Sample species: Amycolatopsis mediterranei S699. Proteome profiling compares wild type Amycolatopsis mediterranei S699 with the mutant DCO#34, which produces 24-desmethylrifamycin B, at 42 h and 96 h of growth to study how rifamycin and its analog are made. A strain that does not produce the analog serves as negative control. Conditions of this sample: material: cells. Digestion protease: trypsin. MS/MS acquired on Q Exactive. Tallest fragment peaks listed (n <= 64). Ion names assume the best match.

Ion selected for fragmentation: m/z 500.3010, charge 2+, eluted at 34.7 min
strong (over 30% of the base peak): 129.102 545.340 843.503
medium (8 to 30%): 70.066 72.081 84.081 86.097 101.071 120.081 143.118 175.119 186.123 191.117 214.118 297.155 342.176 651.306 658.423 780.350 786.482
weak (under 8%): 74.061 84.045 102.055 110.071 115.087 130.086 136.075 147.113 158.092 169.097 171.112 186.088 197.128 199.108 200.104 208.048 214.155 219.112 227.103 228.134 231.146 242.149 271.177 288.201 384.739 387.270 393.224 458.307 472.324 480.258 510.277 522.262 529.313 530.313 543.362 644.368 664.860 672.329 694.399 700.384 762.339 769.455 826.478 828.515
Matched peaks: 175.119: y1+ +R, 288.201: y2+ +I, 387.270: y3+ +V, 458.307: y4+ +A, 545.340: y5+ +S, 658.423: y6+ +I, 786.482: y7+ +Q, 843.503: y8+ +G, 214.118: b2+ +(cam)-VG, 342.176: b3+ +Q, 158.092: y1-NH3+, 271.177: y2-NH3+, 769.455: y7-NH3+, 384.739: y7-H2O++, 826.478: y8-NH3+, 129.102: a1+, 186.123: a2+, 143.118: internal AV-CO, 171.112: internal AV, 186.088: internal GQ, 214.155: internal QI-CO, 242.149: internal QI, 72.081: V immonium, 84.045: Q-NH3 immonium, 86.097: L/I immonium, 101.071: Q immonium
Proposed peptides:
1. (cam)-VGQISAVIR	0.85
2. other	0.15
PTMs: carbamidomethylation on the N-terminus | Chemical formula: C43H78N14O13 | Precursor error: +0.2 ppm | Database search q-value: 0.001 | Protein's organism: Amycolatopsis mediterranei | Measured neutral mass: 998.587 Da | Stretches of unproven order: none